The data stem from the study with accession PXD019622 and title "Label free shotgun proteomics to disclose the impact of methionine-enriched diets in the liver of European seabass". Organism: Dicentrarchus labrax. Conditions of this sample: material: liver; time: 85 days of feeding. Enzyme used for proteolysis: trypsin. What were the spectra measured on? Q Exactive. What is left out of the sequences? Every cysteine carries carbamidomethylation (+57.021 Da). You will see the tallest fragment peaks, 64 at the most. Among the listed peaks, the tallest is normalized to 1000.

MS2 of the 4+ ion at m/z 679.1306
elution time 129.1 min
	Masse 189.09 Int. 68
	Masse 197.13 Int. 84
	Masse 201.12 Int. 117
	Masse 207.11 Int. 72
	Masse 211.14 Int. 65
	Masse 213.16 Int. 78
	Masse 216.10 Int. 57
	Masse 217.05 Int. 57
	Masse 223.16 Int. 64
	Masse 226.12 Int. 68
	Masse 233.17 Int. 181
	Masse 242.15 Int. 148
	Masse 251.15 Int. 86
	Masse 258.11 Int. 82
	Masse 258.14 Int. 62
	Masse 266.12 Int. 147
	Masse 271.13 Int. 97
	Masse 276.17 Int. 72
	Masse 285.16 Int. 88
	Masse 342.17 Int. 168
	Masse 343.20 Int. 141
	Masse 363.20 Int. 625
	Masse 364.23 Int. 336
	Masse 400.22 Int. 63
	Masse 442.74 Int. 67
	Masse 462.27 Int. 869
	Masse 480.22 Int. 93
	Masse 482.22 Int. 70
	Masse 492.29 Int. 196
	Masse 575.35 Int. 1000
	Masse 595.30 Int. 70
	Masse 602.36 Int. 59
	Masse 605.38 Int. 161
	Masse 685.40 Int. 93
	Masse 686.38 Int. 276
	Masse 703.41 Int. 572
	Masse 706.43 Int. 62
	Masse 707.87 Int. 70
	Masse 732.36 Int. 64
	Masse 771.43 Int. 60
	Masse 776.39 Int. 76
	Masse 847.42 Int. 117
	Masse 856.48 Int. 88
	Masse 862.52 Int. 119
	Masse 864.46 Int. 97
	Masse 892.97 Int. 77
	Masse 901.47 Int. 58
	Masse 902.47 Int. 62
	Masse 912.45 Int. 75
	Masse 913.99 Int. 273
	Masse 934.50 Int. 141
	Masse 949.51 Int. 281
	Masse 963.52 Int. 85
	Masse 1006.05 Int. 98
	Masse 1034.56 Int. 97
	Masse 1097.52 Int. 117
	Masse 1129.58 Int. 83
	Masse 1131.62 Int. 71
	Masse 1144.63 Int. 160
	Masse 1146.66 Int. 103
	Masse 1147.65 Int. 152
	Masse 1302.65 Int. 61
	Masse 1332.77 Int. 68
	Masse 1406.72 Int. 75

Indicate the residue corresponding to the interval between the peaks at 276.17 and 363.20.
The gap equals 87.03 and corresponds to serine (S), which has a residue mass of 87.03.

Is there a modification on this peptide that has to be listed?
No, there is none to report.

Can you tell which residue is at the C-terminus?
Arginine, R.

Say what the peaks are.
276.17 y(2), 363.20 y(3), 462.27 y(4), 575.35 y(5), 703.41 y(6), 364.23 b(3), 492.29 b(4), 605.38 b(5), 706.43 b(6), 963.52 b(8), 1034.56 b(9), 1147.65 b(10), 771.43 b(14)^2+, 856.48 b(16)^2+, 913.99 b(17)^2+, 949.51 b(18)^2+, 1006.05 b(19)^2+, 685.40 y(6)-H2O, 686.38 y(6)-NH3, 343.20 y(6)-H2O^2+, 189.09 int(ST), 201.12 int(LS), 213.16 int(LV), 223.16 int(LH-CO), 242.15 int(QL), 251.15 int(LH), 258.11 int(QE), 266.12 int(HQ)

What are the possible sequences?
ILHQLTQEALSIHGVADAIQLVSTR
Confidence: almost certain, 99%

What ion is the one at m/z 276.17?
The ion observed at m/z 276.17 is y(2). It represents the last 2 residues (TR), charge 1+.

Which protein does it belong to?
Delta-1-pyrroline-5-carboxylate synthase (LOC127350395, A0A8C4I922), residues 496 to 520.

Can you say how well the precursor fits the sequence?
Expected m/z 679.1303; deviation +0.4 ppm.

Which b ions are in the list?
b3, b4, b5, b6, b8, b9, b10, b14, b16, b17, b18 and b19.